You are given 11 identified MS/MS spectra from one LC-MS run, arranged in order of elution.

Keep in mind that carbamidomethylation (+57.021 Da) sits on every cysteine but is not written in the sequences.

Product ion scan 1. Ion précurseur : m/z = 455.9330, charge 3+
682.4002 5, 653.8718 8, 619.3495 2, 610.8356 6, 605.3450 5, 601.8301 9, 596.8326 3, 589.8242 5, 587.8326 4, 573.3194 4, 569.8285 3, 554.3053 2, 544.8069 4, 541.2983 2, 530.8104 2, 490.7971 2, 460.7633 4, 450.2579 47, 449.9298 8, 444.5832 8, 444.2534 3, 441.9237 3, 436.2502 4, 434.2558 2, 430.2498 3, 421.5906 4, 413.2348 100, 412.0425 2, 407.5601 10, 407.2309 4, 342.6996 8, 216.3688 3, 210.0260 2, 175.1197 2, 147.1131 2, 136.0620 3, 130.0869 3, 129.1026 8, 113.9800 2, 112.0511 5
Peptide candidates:
1) RAGVGSRPRPAGGK | 0.90
Bond coverage: 4 of 13
From protein: Small ribosomal subunit protein uS13 (rpsM, A0A0S4KUC8)
Location: 114-127
Species: Candidatus Nitrospira
Annotated peaks:
129.1026,y1-H2O
130.0869,y1-NH3
147.1131,y1
342.6996,b7++
449.9298,p-H2O+++
450.2579,p-NH3+++
460.7633,b9-NH3++
544.8069,b11-NH3++
569.8285,y12++
573.3194,b12-NH3++
596.8326,y13-NH3++
601.8301,b13-NH3++
605.3450,y13++
682.4002,y7

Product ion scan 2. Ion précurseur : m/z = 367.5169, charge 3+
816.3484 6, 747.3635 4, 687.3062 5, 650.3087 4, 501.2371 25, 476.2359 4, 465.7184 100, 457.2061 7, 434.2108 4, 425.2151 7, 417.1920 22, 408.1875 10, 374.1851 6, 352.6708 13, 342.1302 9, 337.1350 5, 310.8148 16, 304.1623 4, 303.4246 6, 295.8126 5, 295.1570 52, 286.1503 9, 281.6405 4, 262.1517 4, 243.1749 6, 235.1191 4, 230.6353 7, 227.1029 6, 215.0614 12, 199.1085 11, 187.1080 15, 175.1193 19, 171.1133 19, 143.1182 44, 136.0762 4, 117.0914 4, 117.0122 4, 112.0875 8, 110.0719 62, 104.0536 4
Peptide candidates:
1) VAPEDERER | 0.99
Bond coverage: 8 of 8
From protein: Peptidase C14 caspase domain-containing protein (NITINOP_2187, A0A0S4KS41)
Location: 191-199
Species: Candidatus Nitrospira
Annotated peaks:
112.0875,imm R-NH3
143.1182,a2
171.1133,b2
175.1193,y1
199.1085,internal PE-CO
227.1029,internal PE
230.6353,y3++
286.1503,y2-H2O
295.1570,y4++
304.1623,y2
310.8148,y7+++
342.1302,internal PED
352.6708,y5++
408.1875,y6-H2O++
417.1920,y6++
457.2061,y7-NH3++
465.7184,y7++
501.2371,y8++
687.3062,y5-NH3
816.3484,y6-NH3

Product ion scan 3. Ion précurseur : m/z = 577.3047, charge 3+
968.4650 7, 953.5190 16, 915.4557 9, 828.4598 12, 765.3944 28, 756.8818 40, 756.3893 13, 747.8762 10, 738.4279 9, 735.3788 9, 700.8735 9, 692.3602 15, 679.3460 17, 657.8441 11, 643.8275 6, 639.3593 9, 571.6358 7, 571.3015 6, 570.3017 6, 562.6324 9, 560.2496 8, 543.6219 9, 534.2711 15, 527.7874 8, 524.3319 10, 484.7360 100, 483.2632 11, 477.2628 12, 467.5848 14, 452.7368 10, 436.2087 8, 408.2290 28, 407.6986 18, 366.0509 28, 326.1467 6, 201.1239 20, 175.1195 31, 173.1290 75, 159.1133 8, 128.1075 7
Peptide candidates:
1) TVESLNRDNAGLRER | 0.90
Bond coverage: 5 of 14
From protein: Putative Cell division protein DivIVA (NITINOP_0285, A0A0S4KPI1)
Location: 35-49
Species: Candidatus Nitrospira
Annotated peaks:
173.1290,a2
175.1195,y1
201.1239,b2
408.2290,y7++
467.5848,y12+++
543.6219,y14+++
571.3015,p-H2O+++
571.6358,p-H2O+++ isotope
692.3602,y12-NH3++
700.8735,y12++
756.3893,y13-H2O++
756.8818,y13-NH3++
765.3944,y13++
915.4557,b8

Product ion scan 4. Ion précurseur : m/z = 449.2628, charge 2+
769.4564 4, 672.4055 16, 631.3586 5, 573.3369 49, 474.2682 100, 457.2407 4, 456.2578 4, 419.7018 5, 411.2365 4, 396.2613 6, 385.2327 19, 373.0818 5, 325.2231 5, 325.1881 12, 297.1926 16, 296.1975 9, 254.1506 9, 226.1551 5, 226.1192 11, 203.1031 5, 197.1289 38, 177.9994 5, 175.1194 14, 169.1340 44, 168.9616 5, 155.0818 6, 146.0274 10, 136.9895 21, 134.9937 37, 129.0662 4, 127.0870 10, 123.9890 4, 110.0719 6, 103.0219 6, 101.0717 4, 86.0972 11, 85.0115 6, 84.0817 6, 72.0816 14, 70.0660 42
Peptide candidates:
1) AGPVVPTTR | 0.99
Bond coverage: 5 of 8
From protein: Outer membrane protein assembly factor BamA (NITINOP_3137, A0A0S4KXM9)
Location: 673-681
Species: Candidatus Nitrospira
Annotated peaks:
70.0660,imm P
72.0816,imm V
101.0717,a2
127.0870,internal GP-CO
129.0662,b2
155.0818,internal GP
169.1340,internal PV-CO
175.1194,y1
197.1289,internal PV
203.1031,internal TT
226.1192,b3
254.1506,internal GPV
296.1975,internal PVV
297.1926,a4
325.1881,b4
385.2327,y7++
456.2578,y4-H2O
457.2407,y4-NH3
474.2682,y4
573.3369,y5
672.4055,y6
769.4564,y7

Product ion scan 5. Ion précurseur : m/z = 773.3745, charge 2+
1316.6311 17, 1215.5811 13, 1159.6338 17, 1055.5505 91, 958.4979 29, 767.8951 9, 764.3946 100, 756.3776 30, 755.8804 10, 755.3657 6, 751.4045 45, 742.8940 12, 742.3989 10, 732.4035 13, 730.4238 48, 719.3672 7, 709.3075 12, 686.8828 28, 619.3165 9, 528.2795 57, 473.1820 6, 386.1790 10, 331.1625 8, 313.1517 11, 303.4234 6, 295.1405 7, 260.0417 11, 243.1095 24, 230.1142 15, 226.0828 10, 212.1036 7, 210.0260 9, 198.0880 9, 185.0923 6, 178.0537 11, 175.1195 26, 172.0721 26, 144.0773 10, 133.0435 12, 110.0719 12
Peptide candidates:
1) QTTCPPEIQTGGRT | 0.90
Bond coverage: 6 of 13
From protein: 2-dehydropantoate 2-reductase (NITINOP_2723, A0A0S4KV73)
Location: 441-454
Species: Candidatus Nitrospira
Annotated peaks:
133.0435,imm C(cam)
212.1036,b2-H2O
230.1142,b2
313.1517,b3-H2O
331.1625,b3
473.1820,b4-H2O
528.2795,y10++
619.3165,y6
732.4035,y7
958.4979,y9
1055.5505,y10
1215.5811,y11
1316.6311,y12

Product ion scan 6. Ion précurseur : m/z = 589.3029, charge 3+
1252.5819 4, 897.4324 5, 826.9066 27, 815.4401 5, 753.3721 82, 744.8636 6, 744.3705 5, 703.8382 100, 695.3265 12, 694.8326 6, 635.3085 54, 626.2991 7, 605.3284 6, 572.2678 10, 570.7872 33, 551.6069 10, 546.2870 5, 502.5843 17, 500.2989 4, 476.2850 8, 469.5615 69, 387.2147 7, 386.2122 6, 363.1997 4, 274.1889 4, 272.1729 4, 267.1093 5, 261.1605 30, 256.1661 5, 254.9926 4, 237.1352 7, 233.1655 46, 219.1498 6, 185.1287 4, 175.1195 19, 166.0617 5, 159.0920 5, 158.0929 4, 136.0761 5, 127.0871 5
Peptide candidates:
1) LFVHESRYEELTSR | 0.99
Bond coverage: 10 of 13
From protein: aldehyde dehydrogenase (NAD(+)) (NITINOP_2690, A0A0S4KWV5)
Location: 306-319
Species: Candidatus Nitrospira
Annotated peaks:
136.0761,imm Y
158.0929,y1-NH3
175.1195,y1
233.1655,a2
237.1352,internal VH
261.1605,b2
267.1093,internal HE
363.1997,y3
469.5615,y11+++
476.2850,y4
502.5843,y12+++
551.6069,y13+++
570.7872,y9++
605.3284,y5
626.2991,y10-H2O++
635.3085,y10++
694.8326,y11-H2O++
695.3265,y11-NH3++
703.8382,y11++
744.3705,b12-NH3++
744.8636,y12-NH3++
753.3721,y12++
826.9066,y13++
897.4324,y7
1252.5819,y10-NH3

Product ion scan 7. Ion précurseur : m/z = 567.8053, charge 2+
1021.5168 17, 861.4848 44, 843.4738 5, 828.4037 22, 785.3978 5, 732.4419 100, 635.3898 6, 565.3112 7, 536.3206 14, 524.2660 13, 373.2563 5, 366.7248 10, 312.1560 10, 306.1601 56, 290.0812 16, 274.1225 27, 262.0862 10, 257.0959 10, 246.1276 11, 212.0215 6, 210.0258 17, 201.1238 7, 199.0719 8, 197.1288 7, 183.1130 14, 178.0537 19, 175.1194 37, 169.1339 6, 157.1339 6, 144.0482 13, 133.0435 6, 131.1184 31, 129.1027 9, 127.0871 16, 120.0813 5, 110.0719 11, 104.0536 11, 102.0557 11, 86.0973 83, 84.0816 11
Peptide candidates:
1) ICEPVYVVR | 0.99
Bond coverage: 7 of 8
From protein: 4-alpha-glucanotransferase (malQ, A0A0S4KXX2)
Location: 70-78
Species: Candidatus Nitrospira
Annotated peaks:
86.0973,imm L/I
102.0557,imm E
133.0435,imm C(cam)
169.1339,internal PV-CO
175.1194,y1
197.1288,internal PV
246.1276,a2
262.0862,internal CE-CO
274.1225,b2
290.0812,internal CE
366.7248,y6++
373.2563,y3
536.3206,y4
635.3898,y5
732.4419,y6
843.4738,y7-H2O
861.4848,y7
1021.5168,y8

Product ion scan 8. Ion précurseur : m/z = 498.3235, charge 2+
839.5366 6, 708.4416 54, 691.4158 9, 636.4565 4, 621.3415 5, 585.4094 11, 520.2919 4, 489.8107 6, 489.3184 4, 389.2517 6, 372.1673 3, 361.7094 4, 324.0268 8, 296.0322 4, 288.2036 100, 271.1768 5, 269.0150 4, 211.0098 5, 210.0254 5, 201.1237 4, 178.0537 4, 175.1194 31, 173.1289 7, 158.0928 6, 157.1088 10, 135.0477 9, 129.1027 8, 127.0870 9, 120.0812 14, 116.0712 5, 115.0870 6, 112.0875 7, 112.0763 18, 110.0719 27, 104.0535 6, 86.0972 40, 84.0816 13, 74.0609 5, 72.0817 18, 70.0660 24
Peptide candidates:
1) RPLLLDLR | 0.90
Bond coverage: 3 of 7
From protein: UDP-glucose 6-dehydrogenase (rkpK, A0A0S4KP99)
Location: 405-412
Species: Candidatus Nitrospira
Annotated peaks:
70.0660,imm P
86.0972,imm L/I
112.0875,imm R-NH3
157.1088,y1-H2O
158.0928,y1-NH3
175.1194,y1
271.1768,y2-NH3
288.2036,y2
489.3184,p-H2O++
489.8107,p-NH3++
691.4158,b6-NH3
708.4416,b6
839.5366,y7

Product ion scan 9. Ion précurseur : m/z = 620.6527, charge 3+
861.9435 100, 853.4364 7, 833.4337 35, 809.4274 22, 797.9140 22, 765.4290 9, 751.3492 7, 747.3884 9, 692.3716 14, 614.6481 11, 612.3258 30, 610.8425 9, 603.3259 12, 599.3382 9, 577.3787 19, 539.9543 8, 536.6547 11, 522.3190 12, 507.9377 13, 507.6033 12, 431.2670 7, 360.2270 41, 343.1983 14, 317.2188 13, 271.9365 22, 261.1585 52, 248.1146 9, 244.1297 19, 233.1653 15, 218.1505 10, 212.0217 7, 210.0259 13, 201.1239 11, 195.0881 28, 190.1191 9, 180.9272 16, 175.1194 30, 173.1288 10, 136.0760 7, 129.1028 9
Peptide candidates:
1) HGATSGEALRDFLTTQR | 0.90
Bond coverage: 7 of 16
From protein: Putative Extracellular ligand-binding receptor (NITINOP_1942, A0A0S4KYZ5)
Location: 604-620
Species: Candidatus Nitrospira
Annotated peaks:
175.1194,y1
195.0881,b2
248.1146,b3-H2O
610.8425,y10++
614.6481,p-H2O+++
747.3884,y13++
765.4290,y6
797.9140,y14++
833.4337,y15++
853.4364,y16-NH3++
861.9435,y16++

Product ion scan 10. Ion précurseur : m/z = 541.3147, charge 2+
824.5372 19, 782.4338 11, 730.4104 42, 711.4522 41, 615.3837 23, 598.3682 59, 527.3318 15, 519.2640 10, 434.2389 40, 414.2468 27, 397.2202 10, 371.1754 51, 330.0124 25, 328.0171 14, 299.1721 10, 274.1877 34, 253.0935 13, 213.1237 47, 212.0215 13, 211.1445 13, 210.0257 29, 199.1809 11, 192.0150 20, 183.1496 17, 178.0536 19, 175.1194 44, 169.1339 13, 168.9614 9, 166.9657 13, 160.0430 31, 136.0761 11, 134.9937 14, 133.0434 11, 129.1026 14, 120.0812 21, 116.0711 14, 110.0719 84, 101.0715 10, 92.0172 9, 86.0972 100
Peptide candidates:
1) CPLLAIPAAR | 0.99
Bond coverage: 6 of 9
From protein: Putative Universal stress protein (NITINOP_2626, A0A0S4KWP8)
Location: 278-287
Species: Candidatus Nitrospira
Annotated peaks:
86.0972,imm L/I
133.0434,a1
175.1194,y1
371.1754,b3
397.2202,y4-NH3
414.2468,y4
527.3318,y5
598.3682,y6
711.4522,y7
824.5372,y8

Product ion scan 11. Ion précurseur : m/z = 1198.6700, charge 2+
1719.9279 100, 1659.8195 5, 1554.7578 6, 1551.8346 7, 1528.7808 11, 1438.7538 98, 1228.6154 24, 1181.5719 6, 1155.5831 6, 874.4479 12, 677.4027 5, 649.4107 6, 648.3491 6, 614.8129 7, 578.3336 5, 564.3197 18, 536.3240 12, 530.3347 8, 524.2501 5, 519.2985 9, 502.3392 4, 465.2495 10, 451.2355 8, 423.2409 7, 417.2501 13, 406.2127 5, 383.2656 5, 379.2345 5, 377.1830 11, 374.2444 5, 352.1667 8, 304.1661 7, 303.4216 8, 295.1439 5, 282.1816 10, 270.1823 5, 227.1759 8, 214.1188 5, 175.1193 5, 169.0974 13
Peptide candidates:
1) ILFFGVPAIPLPAWPELMAGTR | 0.90
Bond coverage: 10 of 21
From protein: Putative Efflux transporter, membrane fusion protein (NITINOP_0488, A0A0S4KQK5)
Location: 369-390
Species: Candidatus Nitrospira
Annotated peaks:
169.0974,internal PA
175.1193,y1
227.1759,b2
282.1816,internal PAI
295.1439,internal FF
304.1661,internal FGV
352.1667,internal FFG
374.2444,b3
379.2345,internal PAIP
451.2355,internal FFGV
465.2495,internal LFFG
578.3336,b5
614.8129,y11++
648.3491,y6
649.4107,a6
677.4027,b6
874.4479,y8
1228.6154,y11
1438.7538,y13
1551.8346,y14
1719.9279,y16

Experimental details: The sample material stems from Candidatus Nitrospira inopinata. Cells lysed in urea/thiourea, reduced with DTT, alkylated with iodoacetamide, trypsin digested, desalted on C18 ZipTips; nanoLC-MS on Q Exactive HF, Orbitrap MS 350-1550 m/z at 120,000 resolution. The protease used was trypsin. How were the spectra acquired? On Q Exactive HF, using HCD.